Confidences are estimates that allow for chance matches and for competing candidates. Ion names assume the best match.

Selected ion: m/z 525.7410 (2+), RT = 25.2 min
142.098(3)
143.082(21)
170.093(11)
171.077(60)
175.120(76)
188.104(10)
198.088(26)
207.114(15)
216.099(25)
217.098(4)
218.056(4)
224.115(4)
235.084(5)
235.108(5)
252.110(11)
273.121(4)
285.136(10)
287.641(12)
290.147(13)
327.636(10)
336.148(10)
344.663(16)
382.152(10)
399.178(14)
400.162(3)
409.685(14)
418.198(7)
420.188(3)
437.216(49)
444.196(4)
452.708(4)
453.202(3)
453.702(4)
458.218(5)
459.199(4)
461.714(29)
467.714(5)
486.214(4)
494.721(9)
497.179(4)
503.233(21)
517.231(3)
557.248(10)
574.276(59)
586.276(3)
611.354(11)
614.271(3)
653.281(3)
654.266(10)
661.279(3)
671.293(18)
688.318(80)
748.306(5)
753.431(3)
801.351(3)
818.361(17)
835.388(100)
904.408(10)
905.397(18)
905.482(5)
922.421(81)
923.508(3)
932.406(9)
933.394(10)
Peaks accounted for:
y1 +R	175.120
y2 +D	290.147
y3 +F	437.216
y4 +H	574.276
y4^2	287.641
y5 +N	688.318
y5^2	344.663
y6 +F	835.388
y6^2	418.198
y7 +S	922.421
y7^2	461.714
b2 +[Carbamidomethyl]-AS	216.099
b5 +FNH	614.271
y2-NH3	273.121
y3-NH3	420.188
y4-NH3	557.248
y5-NH3	671.293
y5-NH3^2	336.148
y6-NH3	818.361
y6-NH3^2	409.685
y7-H2O	904.408
y7-NH3	905.397
y7-H2O^2	452.708
y7-NH3^2	453.202
b2-H2O	198.088
b4-H2O	459.199
a2	188.104
a5	586.276
precursor-NH3^2	517.231
internal SF-CO	207.114
internal SF-H2O	217.098
internal NH-CO	224.115
internal SF	235.108
internal NH	252.110
internal HF	285.136
internal FNH	399.178
internal HFD	400.162
internal SFNH	486.214
ID: [Carbamidomethyl]-ASFNHFDR 0.90
Elemental formula: C46H63N15O14
Calculated mass: 1049.4679 Da
Precursor mass error: -0.4 ppm
Cleavages seen: 7 of 7
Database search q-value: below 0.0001
Stretches of unproven order: none

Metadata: This one is from Mus musculus. Recorded for this sample: material: soleus muscle fiber sarcoplasm, laser-microdissected; extract: tryptic digest. The digestion used trypsin. Spectra were acquired on Q Exactive.